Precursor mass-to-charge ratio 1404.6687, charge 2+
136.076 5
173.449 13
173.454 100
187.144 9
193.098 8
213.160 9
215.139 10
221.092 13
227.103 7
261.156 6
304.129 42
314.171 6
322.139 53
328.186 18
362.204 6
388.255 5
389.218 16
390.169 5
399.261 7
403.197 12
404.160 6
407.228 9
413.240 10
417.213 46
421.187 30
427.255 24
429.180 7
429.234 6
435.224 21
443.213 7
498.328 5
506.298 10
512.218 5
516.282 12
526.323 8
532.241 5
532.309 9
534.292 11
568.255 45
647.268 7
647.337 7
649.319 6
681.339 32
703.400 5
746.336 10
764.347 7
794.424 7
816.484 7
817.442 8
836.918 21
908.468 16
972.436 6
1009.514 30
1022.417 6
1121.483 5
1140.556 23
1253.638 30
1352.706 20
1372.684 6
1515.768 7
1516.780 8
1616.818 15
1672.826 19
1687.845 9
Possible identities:
1) GYTIVDDPEMATYVLMTNILFC(cam)NK (confidence 99%)
PTMs: carbamidomethylation on C22 | Formula: C125H194N28O39S3 | Calculated mass: 2807.3220 Da | Precursor mass error: +0.3 ppm | Intensity explained: 66% | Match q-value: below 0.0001 | Protein: TraT complement resistance protein (SMUL_0356, A0AA86ALC8) | Residues: 74-97 | Taxon: Sulfurospirillum multivorans | Precursor neutral mass: 2807.323 Da | Order not shown by the fragments: G1-Y2, P8-M10, N23-K24
Ions assigned: b3 at 322.14, b4-H2O at 417.21, y4 at 568.26, b3-H2O at 304.13, y5 at 681.34, y10 at 1253.64, y8 at 1009.51, y3 at 421.19, y9 at 1140.56, b4 at 435.22, y11 at 1352.71, internal IVD at 328.19, y7 at 908.47, y13 at 1616.82, b2 at 221.09, b5-H2O at 516.28, b5 at 534.29, b7-H2O at 746.34, a5 at 506.30, internal TI at 215.14, internal TI-CO at 187.14, y14 at 1687.85, internal IV at 213.16, a4 at 407.23, a2 at 193.10, y12 isotope at 1516.78, y6 at 794.42, internal PE at 227.10, internal PEMA at 429.18, internal IVDD at 443.21, b7 at 764.35, y12 at 1515.77, y3-NH3 at 404.16, internal TIVD at 429.23, b9-H2O at 972.44, y2 at 261.16, b6 at 649.32, immonium Y at 136.08, b10 at 1121.48
Likely co-fragmented peptide: FPDSTSC(cam)PYLAFASM(ox)LLAGIDGINTK, 2+, precursor 1403.18. Ions: y3 at 362.20, y5 at 532.31, y6 at 647.34, y8 at 817.44

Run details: The study's record names Sulfurospirillum multivorans and Sulfurospirillum cavolei NBRC 109482. Experimental condition: material: cells; extract: crude extract, short SDS gel cleanup. Digested with trypsin. Fragmentation: HCD; instrument: Orbitrap Fusion.